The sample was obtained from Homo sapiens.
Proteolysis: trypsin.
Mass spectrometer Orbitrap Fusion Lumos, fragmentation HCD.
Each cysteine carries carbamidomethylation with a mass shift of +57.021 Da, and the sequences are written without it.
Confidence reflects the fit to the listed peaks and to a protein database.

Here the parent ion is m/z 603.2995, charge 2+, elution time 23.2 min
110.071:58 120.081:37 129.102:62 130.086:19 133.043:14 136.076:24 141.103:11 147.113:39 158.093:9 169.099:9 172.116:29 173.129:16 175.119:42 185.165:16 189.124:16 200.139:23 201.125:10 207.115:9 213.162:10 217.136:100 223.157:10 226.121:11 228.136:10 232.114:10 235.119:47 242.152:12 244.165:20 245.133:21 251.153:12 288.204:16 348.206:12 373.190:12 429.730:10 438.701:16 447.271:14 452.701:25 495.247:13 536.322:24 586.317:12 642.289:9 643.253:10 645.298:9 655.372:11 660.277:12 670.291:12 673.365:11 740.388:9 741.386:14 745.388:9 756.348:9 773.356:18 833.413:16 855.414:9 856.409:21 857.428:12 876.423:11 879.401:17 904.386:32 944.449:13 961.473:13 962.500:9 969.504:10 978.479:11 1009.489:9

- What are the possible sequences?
  MLQCHPHLVA 99%

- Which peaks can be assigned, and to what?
  a2 = 217.136; imm(H) = 110.071; b7 = 904.386; b7++ = 452.701; y5 = 536.322; b2 = 245.133; y7 = 833.413; y2 = 189.124; imm(C(cam)) = 133.043; PHLV internal = 447.271; y8-NH3 = 944.449; y8 = 961.473; b5 = 670.291; PHL internal = 348.206; b3 = 373.190; a5 = 642.289

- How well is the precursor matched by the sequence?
  -0.1 ppm, based on a calculated m/z of 603.2995.